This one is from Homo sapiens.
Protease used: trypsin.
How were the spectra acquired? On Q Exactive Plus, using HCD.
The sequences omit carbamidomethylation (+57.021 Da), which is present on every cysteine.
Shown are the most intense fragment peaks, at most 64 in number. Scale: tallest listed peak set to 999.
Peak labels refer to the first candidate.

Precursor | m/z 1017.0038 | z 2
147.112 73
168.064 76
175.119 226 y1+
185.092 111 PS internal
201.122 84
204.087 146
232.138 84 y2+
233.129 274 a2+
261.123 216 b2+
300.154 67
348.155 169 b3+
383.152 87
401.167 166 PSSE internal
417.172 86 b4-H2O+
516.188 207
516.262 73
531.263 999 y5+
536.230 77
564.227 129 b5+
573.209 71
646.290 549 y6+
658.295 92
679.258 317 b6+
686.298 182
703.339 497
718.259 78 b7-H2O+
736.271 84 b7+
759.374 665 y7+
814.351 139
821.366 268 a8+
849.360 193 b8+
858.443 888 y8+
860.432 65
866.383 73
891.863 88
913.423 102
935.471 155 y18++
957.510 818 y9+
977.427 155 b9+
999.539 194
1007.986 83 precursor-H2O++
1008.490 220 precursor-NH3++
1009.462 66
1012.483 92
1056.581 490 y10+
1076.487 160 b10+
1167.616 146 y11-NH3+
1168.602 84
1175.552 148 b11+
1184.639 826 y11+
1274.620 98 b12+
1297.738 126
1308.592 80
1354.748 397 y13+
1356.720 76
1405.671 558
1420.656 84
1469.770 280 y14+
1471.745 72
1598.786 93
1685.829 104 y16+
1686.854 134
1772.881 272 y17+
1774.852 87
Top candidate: YPSSEDGIQVVVIDGNQGR - 0.99
Calculated mass: 2031.9861 Da; Precursor mass error: +3.4 ppm; Cleavages seen: 15 of 18; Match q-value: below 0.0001; Protein's organism: Homo sapiens; Neutral mass: 2031.993 Da